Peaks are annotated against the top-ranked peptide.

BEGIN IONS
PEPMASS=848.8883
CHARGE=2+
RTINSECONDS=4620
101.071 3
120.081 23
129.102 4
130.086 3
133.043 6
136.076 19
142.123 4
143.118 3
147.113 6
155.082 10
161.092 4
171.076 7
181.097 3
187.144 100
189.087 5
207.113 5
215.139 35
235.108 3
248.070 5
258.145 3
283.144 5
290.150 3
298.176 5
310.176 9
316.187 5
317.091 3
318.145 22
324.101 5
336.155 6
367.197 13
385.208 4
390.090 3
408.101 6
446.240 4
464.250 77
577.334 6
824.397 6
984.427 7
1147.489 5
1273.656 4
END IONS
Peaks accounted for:
120.081 imm. F
129.102 y1-H2O
130.086 y1-NH3
133.043 imm. C(cam)
136.076 imm. Y
147.113 y1
155.082 internal PG
161.092 internal TS-CO
171.076 internal TS-H2O
187.144 a2
189.087 internal TS
207.113 internal SF-CO
215.139 b2
235.108 internal SF
248.070 internal C[Carbamidomethyl]S
298.176 b3-H2O
310.176 y2
316.187 b3
318.145 internal PGY
324.101 internal YC[Carbamidomethyl]
336.155 internal TSF
367.197 y3
385.208 b4-H2O
390.090 internal C[Carbamidomethyl]SC[Carbamidomethyl]-H2O
408.101 internal C[Carbamidomethyl]SC[Carbamidomethyl]
446.240 y4-H2O
464.250 y4
577.334 y5
824.397 y7
984.427 y8
1147.489 y9
Best hit: TITSFYC[Carbamidomethyl]SC[Carbamidomethyl]LPGYK
P(correct): 99%
Could also be: none
PTMs: carbamidomethylation on C7 and carbamidomethylation on C9 | Monoisotopic mass: 1695.7637 Da | Precursor error: -1.0 ppm | Bonds covered: 10 of 13 | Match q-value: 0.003 | Species: Mus musculus | Specificity: one end was not made by the enzyme | Residues the ladder does not order: T1-I2, S4-F5, S8-C9

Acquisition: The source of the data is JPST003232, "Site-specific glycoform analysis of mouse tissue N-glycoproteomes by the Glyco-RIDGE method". Taxonomy: Mus musculus. Conditions of this sample: material: kidney. Protein digestion was performed with trypsin. The mass spectrometer was LTQ Orbitrap Velos.